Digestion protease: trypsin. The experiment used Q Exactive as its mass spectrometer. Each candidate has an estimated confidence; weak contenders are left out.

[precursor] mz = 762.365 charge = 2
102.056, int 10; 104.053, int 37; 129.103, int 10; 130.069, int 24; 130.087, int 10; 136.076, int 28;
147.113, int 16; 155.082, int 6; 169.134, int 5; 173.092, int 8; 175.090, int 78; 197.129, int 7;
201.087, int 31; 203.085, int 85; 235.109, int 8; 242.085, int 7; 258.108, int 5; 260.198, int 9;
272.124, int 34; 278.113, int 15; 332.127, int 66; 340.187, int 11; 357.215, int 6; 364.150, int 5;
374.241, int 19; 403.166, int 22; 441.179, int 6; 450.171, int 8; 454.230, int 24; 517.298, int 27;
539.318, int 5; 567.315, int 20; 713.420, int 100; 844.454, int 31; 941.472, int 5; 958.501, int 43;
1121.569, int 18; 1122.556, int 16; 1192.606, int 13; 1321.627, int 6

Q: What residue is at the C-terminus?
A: Lysine [K].

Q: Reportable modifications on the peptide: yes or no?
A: Yes. Modification list: methylation on E10.

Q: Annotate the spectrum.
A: 147.11 y1, 260.20 y2, 374.24 y3, 517.30 y4, 713.42 y6, 357.22 y6++, 844.45 y7, 958.50 y8, 1121.57 y9, 1192.61 y10, 203.09 b2, 332.13 b3, 403.17 b4, 129.10 y1-H2O, 130.09 y1-NH3, 941.47 y8-NH3, 175.09 a2, 169.13 internal PV-CO, 173.09 internal AE-CO, 197.13 internal PV, 201.09 internal AE, 235.11 internal AY, 258.11 internal E(+14.02)N, 272.12 internal AEA, 278.11 internal YN, 340.19 internal PVE(+14.02), 364.15 internal EAY, 454.23 internal PVE(+14.02)N, 567.32 internal PVE(+14.02)NI, 102.06 imm(E), 104.05 imm(M), 136.08 imm(Y)

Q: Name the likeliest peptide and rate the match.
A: MAEAYNMPVE(+14.02)NIK (prob. 0.90)

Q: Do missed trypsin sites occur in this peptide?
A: Zero missed sites.

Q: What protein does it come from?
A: Trigger factor (tig, P80698), residues 386 to 398.